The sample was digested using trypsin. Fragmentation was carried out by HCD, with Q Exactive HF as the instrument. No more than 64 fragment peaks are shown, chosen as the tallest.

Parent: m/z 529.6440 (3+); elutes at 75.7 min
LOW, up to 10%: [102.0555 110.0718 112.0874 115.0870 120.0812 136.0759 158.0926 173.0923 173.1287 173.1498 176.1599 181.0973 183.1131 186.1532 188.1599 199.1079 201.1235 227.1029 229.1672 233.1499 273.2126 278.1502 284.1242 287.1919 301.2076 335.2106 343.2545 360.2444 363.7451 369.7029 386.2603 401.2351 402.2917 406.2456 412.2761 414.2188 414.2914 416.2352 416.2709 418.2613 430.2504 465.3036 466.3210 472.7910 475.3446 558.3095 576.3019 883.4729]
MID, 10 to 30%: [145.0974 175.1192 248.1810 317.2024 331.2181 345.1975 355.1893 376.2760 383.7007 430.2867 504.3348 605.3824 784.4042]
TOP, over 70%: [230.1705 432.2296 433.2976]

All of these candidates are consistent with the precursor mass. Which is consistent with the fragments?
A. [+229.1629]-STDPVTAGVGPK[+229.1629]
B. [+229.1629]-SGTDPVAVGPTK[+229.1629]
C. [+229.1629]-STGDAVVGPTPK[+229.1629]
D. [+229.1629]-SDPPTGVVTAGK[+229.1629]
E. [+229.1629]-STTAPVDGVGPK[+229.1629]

D - [+229.1629]-SDPPTGVVTAGK[+229.1629].

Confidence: 0.99
Fragment ions: y1 (376.2760), y2 (433.2976), y3 (504.3348), y4 (605.3824), b1 (317.2024), b2 (432.2296), b6 (784.4042), b7 (883.4729), y2-17 (416.2709), b2-18 (414.2188), intact tag (230.1705)